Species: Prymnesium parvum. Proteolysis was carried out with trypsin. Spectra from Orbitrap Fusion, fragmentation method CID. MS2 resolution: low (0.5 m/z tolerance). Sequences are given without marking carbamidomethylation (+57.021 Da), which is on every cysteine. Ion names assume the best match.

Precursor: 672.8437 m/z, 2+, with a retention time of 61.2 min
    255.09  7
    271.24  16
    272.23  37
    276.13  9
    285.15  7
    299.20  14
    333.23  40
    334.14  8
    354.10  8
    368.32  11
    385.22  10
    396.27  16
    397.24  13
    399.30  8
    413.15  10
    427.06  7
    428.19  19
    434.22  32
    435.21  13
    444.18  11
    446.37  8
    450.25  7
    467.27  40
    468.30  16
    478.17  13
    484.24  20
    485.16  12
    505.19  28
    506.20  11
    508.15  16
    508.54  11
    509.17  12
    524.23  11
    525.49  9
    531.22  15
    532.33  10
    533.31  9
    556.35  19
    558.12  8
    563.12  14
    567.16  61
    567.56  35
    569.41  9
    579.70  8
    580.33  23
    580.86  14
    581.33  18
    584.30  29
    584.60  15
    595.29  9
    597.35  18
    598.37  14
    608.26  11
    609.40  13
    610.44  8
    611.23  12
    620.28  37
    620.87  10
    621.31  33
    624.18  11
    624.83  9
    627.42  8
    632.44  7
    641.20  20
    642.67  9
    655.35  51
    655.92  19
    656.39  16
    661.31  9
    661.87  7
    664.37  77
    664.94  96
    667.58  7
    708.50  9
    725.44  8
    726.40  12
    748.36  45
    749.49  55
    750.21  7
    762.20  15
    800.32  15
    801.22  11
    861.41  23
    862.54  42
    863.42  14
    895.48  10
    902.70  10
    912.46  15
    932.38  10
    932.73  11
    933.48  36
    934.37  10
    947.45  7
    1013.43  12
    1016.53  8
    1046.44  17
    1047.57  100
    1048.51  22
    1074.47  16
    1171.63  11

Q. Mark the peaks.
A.
ion	m/z
y_2 +TR	276.13
y_3 +G	333.23
y_4 +T	434.22
y_5 +A	505.19
y_6 +D	620.28
y_7 +Q	748.36
y_8 +L	861.41
y_9 +A	932.38
y_10 +N	1046.44
b_4	299.20
b_5 +N	413.15
b_6 +A	484.24
b_7 +L	597.35
b_8 +Q	725.44
b_5-17	396.27
a_4	271.24
a_5	385.22
b_7-17 or y_11^2+	580.33
y_4 13C	435.21
y_5 13C	506.20

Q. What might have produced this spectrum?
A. GAGINALQDATGTR, near certain, 99%

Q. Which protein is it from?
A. K Homology domain-containing protein (AB1Y20_010444, A0AB34IRI1), residues 24 to 37.

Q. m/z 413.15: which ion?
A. m/z 413.15 is identified as b_5, representing the first 5 residues (GAGIN), charge 1+.

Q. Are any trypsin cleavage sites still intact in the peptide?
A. None present.

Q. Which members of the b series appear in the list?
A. b4, b5, b6, b7 and b8.